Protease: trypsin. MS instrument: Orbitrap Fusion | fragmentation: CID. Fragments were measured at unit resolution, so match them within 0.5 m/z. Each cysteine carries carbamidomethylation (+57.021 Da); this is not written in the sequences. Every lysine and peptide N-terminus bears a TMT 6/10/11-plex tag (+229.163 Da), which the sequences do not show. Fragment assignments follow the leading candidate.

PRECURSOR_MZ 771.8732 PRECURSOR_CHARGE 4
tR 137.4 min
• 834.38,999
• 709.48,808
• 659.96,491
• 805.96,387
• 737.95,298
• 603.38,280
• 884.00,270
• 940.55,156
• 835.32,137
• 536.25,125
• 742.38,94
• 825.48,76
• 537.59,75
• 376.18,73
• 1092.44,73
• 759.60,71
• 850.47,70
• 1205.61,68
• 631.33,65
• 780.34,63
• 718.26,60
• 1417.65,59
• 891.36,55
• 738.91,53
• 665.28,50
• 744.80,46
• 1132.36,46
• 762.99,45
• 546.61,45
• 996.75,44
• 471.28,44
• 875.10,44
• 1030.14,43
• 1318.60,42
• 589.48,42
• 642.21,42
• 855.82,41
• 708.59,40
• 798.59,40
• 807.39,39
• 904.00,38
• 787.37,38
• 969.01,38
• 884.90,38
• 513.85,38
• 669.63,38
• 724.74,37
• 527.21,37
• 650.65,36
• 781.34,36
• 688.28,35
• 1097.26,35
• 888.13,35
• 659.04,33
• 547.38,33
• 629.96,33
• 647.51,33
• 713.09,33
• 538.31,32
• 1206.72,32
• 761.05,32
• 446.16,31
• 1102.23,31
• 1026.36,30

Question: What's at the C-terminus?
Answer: Lysine, written K.

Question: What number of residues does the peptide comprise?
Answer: It contains 24 residues.

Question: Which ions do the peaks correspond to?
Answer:
mz,ion
376.18,y1
471.28,b2
536.25,y2
603.38,a3 or b9^2
631.33,b3
642.21,y9^2
659.96,b10^2
665.28,y3
709.48,b11^2
737.95,b12^2
780.34,y4
781.34,y4 isotope
805.96,y12^2
834.38,y13^2
884.00,y14^2
891.36,b5
940.55,y15^2
1026.36,y6
1030.14,b18^2
1092.44,b8
1205.61,b9
1206.72,b9 isotope
1318.60,b10
1417.65,b11

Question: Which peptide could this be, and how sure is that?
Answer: QICPYGSGIIVGPDDSAVDMDECK (confidence 99%)

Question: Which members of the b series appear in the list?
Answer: b2, b3, b5, b8, b9, b10, b11, b12 and b18.

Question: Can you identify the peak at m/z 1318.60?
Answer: You are looking at b10 at m/z 1318.60, which corresponds to the first 10 residues (QICPYGSGII), charge 1+.

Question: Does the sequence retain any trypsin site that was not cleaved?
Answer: The peptide contains none.

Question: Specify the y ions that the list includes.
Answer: y1, y2, y3, y4, y6, y9, y12, y13, y14 and y15.